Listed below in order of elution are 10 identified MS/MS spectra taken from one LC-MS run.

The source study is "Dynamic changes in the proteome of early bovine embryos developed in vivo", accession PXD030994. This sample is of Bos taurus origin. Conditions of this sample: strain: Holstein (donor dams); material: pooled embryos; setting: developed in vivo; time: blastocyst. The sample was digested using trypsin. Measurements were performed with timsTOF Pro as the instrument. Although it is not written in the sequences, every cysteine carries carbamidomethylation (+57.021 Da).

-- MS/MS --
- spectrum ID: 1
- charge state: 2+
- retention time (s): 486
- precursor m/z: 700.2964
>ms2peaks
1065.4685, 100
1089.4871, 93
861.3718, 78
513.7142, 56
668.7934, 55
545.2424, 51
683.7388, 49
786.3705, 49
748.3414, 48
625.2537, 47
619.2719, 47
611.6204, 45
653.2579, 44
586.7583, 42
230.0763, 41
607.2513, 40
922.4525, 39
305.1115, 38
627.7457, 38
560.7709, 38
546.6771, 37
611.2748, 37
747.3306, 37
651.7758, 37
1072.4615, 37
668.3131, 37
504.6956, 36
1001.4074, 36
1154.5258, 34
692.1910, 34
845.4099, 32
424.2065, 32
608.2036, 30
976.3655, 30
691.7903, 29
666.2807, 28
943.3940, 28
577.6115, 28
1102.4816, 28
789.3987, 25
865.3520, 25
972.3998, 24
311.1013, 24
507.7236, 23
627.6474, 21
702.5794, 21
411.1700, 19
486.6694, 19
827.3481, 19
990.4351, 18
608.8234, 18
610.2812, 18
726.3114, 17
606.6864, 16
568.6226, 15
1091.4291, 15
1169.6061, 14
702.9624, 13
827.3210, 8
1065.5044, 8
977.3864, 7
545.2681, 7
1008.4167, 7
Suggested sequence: YM(+15.99)VENHGENYK 0.99
Ions assigned: 1089.4871 -> y9+, 861.3718 -> y7+, 545.2424 -> y9++, 625.2537 -> a5+, 653.2579 -> b5+, 747.3306 -> y6+, 1072.4615 -> y9-NH3+, 424.2065 -> y3+, 976.3655 -> b8+, 972.3998 -> y8-H2O+, 311.1013 -> b2+, 610.2812 -> y5+, 726.3114 -> b6-CH4SO+

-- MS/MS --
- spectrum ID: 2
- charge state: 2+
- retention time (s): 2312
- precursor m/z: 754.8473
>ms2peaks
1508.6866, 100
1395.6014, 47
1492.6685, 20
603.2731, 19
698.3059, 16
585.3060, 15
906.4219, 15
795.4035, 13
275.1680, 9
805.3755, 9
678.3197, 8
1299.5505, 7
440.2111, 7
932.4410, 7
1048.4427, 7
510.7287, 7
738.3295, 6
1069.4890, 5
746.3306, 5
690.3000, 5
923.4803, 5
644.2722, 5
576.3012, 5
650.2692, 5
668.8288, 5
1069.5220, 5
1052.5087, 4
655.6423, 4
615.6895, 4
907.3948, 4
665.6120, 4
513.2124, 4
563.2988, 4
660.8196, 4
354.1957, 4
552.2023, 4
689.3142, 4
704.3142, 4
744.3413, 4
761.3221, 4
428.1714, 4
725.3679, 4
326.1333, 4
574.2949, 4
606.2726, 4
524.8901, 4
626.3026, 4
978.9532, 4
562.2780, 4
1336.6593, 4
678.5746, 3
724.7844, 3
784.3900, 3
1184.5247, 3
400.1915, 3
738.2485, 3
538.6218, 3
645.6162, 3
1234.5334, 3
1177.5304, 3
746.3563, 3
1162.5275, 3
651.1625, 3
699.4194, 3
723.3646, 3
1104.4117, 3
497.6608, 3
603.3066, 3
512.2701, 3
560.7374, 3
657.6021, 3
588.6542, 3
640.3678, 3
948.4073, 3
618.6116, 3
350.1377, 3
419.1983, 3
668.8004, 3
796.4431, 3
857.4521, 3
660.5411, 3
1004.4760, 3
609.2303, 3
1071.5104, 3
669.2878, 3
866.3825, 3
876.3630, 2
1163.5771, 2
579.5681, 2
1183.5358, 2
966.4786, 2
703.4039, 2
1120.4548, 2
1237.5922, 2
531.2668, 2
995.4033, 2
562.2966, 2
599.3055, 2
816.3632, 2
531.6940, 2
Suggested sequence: LPDNYTQDTWQK 0.99
Ions assigned: 1508.6866 -> p+, 1395.6014 -> y11+, 603.2731 -> b5+, 698.3059 -> y11++, 906.4219 -> y7+, 275.1680 -> y2+, 805.3755 -> y6+, 440.2111 -> b4+, 1048.4427 -> b9+, 1069.4890 -> y8+, 746.3306 -> p-NH3++, 704.3142 -> b6+, 1234.5334 -> b10+, 1183.5358 -> y9+, 562.2966 -> y4+

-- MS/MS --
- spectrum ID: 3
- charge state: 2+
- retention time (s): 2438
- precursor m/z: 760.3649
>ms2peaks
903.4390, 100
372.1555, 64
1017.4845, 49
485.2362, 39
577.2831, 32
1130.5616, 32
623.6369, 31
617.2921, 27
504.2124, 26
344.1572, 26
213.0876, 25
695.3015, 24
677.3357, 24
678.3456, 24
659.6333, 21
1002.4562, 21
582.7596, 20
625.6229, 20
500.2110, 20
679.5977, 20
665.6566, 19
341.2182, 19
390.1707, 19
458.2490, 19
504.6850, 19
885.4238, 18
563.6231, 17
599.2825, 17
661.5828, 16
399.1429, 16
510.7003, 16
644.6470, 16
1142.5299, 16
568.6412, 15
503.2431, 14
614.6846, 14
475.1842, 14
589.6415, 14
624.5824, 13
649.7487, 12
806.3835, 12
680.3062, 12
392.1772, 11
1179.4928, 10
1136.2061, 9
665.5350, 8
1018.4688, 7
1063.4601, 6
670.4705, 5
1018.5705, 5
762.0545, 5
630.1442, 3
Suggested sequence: EM(+15.99)ILNPEGDVTSAK 0.90
Ions assigned: 903.4390 -> y9+, 372.1555 -> b3-H2O+, 1017.4845 -> y10+, 485.2362 -> b4-H2O+, 1130.5616 -> y11+, 617.2921 -> b5+, 213.0876 -> b2-CH4SO+, 677.3357 -> y7+, 341.2182 -> int. ILN, 390.1707 -> b3+, 885.4238 -> y9-H2O+, 599.2825 -> b5-H2O+, 503.2431 -> b4+, 806.3835 -> y8+

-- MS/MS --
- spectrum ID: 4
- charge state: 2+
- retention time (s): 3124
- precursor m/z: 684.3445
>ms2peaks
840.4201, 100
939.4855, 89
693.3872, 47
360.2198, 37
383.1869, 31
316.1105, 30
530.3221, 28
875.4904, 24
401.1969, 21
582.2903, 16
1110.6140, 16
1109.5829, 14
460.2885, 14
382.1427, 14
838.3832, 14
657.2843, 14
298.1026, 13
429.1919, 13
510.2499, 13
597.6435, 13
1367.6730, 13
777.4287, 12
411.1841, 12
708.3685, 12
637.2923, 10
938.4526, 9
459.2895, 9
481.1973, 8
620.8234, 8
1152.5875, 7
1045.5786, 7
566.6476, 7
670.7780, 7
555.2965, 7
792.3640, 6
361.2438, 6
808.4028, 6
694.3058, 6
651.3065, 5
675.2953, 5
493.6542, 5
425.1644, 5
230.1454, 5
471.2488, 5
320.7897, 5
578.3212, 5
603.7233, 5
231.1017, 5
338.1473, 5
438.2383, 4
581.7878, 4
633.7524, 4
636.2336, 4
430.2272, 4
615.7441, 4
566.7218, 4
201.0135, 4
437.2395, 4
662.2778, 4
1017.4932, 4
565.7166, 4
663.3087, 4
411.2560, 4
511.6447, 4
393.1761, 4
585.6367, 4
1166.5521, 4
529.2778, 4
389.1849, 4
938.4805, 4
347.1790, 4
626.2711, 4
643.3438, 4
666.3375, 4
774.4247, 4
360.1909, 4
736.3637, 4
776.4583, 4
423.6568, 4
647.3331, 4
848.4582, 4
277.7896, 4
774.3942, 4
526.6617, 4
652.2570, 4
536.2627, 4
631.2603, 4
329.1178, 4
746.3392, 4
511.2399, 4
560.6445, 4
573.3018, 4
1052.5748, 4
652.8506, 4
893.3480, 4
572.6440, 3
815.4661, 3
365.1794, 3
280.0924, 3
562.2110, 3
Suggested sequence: EEGIVM(+15.99)YAVGVGK 0.99
Ions assigned: 840.4201 -> y8+, 939.4855 -> y9+, 693.3872 -> y7+, 360.2198 -> y4+, 316.1105 -> b3+, 530.3221 -> y6+, 875.4904 -> y9-CH4SO+, 401.1969 -> a4+, 1109.5829 -> y11+, 657.2843 -> b6-H2O+, 298.1026 -> b3-H2O+, 429.1919 -> b4+, 510.2499 -> b5-H2O+, 1367.6730 -> p+, 411.1841 -> b4-H2O+, 459.2895 -> y5+, 555.2965 -> y11++, 675.2953 -> b6+, 360.1909 -> int. IVM(+15.99), 1052.5748 -> y10+

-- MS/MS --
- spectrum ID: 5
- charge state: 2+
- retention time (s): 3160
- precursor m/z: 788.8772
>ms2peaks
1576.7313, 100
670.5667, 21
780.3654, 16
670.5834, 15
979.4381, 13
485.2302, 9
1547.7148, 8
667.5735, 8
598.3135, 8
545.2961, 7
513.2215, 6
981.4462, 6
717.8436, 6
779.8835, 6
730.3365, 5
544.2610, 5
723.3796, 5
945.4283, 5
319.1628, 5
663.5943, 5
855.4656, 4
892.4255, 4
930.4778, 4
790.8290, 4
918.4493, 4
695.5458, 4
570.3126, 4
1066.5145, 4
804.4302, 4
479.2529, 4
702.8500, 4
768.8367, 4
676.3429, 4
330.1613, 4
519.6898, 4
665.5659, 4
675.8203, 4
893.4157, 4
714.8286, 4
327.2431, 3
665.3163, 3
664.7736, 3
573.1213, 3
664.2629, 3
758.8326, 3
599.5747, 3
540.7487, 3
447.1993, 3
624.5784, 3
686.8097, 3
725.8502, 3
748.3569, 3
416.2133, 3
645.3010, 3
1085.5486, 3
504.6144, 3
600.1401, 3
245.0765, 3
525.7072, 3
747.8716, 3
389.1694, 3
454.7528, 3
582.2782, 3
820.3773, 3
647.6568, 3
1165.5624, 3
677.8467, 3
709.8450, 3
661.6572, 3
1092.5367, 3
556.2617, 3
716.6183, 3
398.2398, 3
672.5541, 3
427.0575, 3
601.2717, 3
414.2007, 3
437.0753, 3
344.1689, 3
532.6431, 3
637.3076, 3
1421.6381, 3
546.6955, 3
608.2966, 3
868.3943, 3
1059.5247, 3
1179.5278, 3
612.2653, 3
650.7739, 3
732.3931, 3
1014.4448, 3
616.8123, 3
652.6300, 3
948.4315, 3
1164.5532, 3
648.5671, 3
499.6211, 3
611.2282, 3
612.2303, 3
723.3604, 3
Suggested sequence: AAAEAALSM(+15.99)AEEQIR 0.90
Ions assigned: 780.3654 -> p-NH3++, 979.4381 -> y8+, 485.2302 -> b6+, 598.3135 -> b7+, 545.2961 -> y4+, 717.8436 -> y13++, 779.8835 -> p-H2O++, 892.4255 -> y7+, 582.2782 -> y10++, 1092.5367 -> y9+, 414.2007 -> b5+, 1014.4448 -> b11-H2O+

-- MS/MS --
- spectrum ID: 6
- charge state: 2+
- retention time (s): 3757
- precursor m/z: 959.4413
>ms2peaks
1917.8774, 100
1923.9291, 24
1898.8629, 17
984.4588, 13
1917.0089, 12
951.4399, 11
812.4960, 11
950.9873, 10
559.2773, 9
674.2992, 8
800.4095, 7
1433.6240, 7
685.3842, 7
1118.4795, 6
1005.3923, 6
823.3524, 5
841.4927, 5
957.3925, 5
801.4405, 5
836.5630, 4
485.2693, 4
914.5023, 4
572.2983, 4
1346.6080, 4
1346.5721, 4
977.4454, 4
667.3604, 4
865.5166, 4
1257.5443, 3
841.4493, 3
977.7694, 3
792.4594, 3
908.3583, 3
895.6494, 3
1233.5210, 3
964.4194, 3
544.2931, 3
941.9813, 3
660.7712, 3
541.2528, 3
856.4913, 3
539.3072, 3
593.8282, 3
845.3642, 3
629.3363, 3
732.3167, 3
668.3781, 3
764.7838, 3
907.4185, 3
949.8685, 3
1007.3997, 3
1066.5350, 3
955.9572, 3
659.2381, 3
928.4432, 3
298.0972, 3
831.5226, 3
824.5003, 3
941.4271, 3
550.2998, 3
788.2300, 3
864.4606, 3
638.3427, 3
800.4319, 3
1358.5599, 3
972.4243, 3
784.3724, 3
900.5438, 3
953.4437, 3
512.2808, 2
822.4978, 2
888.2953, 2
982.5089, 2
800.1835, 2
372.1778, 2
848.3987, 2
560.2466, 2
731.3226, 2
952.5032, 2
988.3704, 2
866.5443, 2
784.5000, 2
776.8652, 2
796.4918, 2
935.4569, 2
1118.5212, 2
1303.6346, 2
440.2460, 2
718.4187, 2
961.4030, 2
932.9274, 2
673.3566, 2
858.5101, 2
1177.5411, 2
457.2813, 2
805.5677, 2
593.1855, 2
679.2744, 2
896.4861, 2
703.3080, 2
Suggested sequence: AGLGSVSLDLCNGDTGEPR 0.90
Ions assigned: 1917.8774 -> p+, 559.2773 -> y5+, 674.2992 -> y6+, 800.4095 -> b9+, 1433.6240 -> y13+, 685.3842 -> b8+, 1118.4795 -> y10+, 1005.3923 -> y9+, 485.2693 -> b6+, 572.2983 -> b7+, 1346.6080 -> y12+, 667.3604 -> b8-H2O+, 1233.5210 -> y11+, 845.3642 -> y8+, 731.3226 -> y7+, 988.3704 -> y9-NH3+

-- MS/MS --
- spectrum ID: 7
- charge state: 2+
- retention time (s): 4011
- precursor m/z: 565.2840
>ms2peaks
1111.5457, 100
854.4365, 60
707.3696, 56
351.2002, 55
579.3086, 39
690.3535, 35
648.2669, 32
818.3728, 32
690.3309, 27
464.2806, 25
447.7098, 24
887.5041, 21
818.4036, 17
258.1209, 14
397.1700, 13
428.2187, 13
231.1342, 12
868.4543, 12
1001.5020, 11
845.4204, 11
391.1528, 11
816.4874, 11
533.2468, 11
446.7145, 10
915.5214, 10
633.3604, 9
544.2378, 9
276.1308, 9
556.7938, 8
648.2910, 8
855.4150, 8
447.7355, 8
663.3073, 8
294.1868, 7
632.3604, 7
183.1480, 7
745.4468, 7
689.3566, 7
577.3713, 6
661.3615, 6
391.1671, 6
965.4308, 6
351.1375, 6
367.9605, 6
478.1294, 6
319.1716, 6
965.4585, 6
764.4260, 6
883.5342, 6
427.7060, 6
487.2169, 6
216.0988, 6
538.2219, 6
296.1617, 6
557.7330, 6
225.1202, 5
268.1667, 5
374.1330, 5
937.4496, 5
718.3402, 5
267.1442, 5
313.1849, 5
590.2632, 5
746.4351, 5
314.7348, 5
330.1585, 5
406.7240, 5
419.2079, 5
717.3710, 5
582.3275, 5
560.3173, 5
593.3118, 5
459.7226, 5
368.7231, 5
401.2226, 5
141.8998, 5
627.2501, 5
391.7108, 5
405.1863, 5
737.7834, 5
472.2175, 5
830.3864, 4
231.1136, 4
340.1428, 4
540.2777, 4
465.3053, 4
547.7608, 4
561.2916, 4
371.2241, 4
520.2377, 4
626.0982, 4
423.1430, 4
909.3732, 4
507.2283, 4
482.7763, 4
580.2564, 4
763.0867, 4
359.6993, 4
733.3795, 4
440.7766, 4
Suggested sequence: QFFQDIGFK 0.99
Ions assigned: 854.4365 -> y7+, 707.3696 -> y6+, 351.2002 -> y3+, 579.3086 -> y5+, 690.3535 -> y6-NH3+, 648.2669 -> b5-H2O+, 818.3728 -> b7-H2O+, 464.2806 -> y4+, 258.1209 -> b2-H2O+, 1001.5020 -> y8+, 533.2468 -> b4-H2O+, 276.1308 -> b2+, 689.3566 -> y6-H2O+, 965.4585 -> b8-H2O+, 538.2219 -> int. FFQD, 419.2079 -> y7-NH3++, 405.1863 -> b3-H2O+, 561.2916 -> y5-H2O+

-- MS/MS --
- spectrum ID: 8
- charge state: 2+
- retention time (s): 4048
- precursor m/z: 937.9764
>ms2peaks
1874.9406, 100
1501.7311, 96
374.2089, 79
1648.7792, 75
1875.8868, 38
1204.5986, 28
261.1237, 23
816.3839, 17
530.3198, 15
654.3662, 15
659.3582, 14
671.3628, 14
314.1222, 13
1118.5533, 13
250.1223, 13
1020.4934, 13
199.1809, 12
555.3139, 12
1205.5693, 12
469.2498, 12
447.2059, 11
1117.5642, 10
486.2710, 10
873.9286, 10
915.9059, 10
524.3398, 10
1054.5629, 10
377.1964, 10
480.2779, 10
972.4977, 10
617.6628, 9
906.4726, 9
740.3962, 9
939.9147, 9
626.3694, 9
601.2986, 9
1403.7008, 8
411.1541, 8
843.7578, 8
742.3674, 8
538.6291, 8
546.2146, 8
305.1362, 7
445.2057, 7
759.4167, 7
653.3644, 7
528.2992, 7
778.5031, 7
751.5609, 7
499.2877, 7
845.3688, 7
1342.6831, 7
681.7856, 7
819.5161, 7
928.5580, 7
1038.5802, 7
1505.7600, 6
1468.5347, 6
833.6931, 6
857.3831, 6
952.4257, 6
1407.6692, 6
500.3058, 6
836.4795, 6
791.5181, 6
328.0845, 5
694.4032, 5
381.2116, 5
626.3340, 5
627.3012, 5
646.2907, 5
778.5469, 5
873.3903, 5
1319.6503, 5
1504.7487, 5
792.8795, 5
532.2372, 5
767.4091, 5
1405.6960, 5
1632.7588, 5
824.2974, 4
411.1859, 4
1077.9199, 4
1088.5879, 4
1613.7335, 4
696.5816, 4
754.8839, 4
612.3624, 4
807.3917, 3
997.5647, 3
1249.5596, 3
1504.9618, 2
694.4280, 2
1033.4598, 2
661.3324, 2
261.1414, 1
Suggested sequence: ILM(+15.99)PSLSPTMEEGNIVK 0.90
Ions assigned: 1874.9406 -> p+, 1501.7311 -> y14+, 374.2089 -> b3+, 1648.7792 -> y15+, 1204.5986 -> y11+, 816.3839 -> y15-NH3++, 530.3198 -> y5+, 659.3582 -> y6+, 671.3628 -> b6+, 1020.4934 -> y9+, 199.1809 -> a2+, 1117.5642 -> y10+, 740.3962 -> b7-H2O+, 742.3674 -> y14-H2O++, 445.2057 -> int. LM(+15.99)PS, 653.3644 -> b6-H2O+, 694.4032 -> b7-CH4SO+

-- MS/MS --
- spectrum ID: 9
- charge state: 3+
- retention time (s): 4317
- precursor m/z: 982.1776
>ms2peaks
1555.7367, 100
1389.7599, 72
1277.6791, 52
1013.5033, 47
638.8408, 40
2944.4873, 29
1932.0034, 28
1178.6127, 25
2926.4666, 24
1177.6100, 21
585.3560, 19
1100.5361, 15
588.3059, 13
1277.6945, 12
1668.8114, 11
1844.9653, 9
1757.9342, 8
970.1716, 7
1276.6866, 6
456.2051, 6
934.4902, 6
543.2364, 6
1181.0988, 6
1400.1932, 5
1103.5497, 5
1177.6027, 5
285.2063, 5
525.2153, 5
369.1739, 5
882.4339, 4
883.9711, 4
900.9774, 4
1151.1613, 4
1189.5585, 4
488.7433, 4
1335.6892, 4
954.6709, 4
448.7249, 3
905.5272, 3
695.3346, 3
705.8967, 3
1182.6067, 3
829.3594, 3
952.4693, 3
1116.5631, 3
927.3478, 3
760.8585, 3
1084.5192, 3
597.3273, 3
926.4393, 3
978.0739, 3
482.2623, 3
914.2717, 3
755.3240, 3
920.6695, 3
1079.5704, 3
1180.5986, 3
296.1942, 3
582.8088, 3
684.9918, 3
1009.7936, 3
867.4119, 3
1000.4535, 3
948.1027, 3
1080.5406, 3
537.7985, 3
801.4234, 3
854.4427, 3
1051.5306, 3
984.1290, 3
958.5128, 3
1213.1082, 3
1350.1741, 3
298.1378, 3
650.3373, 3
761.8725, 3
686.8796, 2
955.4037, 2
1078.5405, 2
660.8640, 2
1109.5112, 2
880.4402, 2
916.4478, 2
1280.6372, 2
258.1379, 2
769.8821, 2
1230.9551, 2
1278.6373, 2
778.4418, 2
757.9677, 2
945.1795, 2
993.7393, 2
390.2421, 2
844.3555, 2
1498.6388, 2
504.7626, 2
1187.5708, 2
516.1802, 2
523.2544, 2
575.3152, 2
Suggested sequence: ASALSEHVSPVVVIPAEASSPDSEPVLEK 0.90
Ions assigned: 1555.7367 -> y15+, 1389.7599 -> b14+, 1013.5033 -> y9+, 638.8408 -> b13++, 2944.4873 -> p+, 1932.0034 -> b20+, 1178.6127 -> b12+ isotope, 1177.6100 -> b12+, 585.3560 -> y5+, 1100.5361 -> y10+, 1668.8114 -> y16+, 1844.9653 -> b19+, 1757.9342 -> b18+, 1276.6866 -> b13+, 456.2051 -> int. PAEAS, 543.2364 -> int. PAEASS, 1181.0988 -> b24++ isotope, 369.1739 -> int. PAEA, 882.4339 -> b9+, 1116.5631 -> y22-NH3++, 1180.5986 -> b24++, 296.1942 -> int. PVV, 801.4234 -> y7+, 298.1378 -> int. PAE, 1078.5405 -> b11+, 916.4478 -> y8+, 258.1379 -> y2-H2O+, 1278.6373 -> b26++, 1187.5708 -> y11+

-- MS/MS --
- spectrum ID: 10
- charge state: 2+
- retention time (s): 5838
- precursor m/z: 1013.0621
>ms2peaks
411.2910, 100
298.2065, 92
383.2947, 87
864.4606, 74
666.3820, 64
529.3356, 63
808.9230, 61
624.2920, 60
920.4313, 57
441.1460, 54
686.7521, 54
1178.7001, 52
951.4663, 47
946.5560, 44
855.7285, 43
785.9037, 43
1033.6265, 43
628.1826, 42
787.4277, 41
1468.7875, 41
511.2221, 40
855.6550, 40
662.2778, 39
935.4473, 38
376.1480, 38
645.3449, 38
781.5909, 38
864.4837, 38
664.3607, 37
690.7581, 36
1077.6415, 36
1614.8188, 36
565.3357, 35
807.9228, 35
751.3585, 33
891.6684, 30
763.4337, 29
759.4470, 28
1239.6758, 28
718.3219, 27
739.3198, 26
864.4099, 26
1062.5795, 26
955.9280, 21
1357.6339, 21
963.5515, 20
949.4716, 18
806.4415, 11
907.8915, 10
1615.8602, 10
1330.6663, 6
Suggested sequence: ALLLPDYYLVTVM(+15.99)LSGIK 0.90
Ions assigned: 411.2910 -> b4+, 298.2065 -> b3+, 864.4606 -> y15++, 864.4837 -> y8+, 664.3607 -> y6+, 1614.8188 -> y14+, 807.9228 -> y14++, 763.4337 -> y7+, 1239.6758 -> y11+, 1062.5795 -> b9+, 963.5515 -> y9+